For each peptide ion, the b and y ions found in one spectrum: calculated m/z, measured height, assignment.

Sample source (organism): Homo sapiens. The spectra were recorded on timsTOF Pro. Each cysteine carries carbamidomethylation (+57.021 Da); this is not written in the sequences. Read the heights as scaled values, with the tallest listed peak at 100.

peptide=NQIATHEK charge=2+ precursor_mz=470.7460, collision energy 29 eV
243.109 23 b2
276.155 34 y2
356.193 22 b3
413.214 27 y3
514.262 37 y4
528.278 5 b5
585.299 100 y5
698.383 82 y6
826.442 30 y7

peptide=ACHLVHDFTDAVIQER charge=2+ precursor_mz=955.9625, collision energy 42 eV
369.134 52 b3
432.220 68 y3
482.218 50 b4
545.304 79 y4
581.286 100 b5
644.373 23 y5
715.410 44 y6
718.345 41 b6
833.372 10 b7
931.484 23 y8
980.441 10 b8
1078.553 76 y9
1429.707 23 y12

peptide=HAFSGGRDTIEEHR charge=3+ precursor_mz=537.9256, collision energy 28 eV
209.103 20 b2
312.178 77 y2
441.220 41 y3
443.204 29 b4
465.215 33 b9²⁺
557.247 20 b6
585.286 82 y10²⁺
628.803 23 y11²⁺
650.799 82 b12²⁺
683.347 57 y5
702.337 81 y12²⁺
737.855 100 y13²⁺
784.395 61 y6
1042.506 48 b10

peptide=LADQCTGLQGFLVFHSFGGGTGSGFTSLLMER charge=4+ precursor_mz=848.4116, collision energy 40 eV
300.155 38 b3
304.162 10 y2
331.189 23 y5²⁺
374.705 14 y6²⁺
425.229 51 y7²⁺
428.214 16 b4
435.202 44 y3
548.286 100 y4
570.790 5 y10²⁺
588.245 20 b5
599.300 9 y11²⁺
649.824 12 y12²⁺
661.370 65 y5
689.292 11 b6
746.314 26 b7
748.402 56 y6
844.417 21 b15²⁺
849.450 64 y7
859.398 17 b8
887.933 9 b16²⁺
920.936 23 y18²⁺
961.467 5 b17²⁺
987.456 17 b9
994.470 17 y19²⁺
996.518 14 y8
1018.488 14 b19²⁺
1044.004 11 y20²⁺
1044.478 25 b10
1046.999 4 b20²⁺
1053.540 8 y9
1126.034 22 b22²⁺
1140.572 18 y10
1174.081 19 y22²⁺
1191.546 11 b11
1197.593 27 y11
1198.060 9 b24²⁺
1202.591 12 y23²⁺
1403.699 6 b13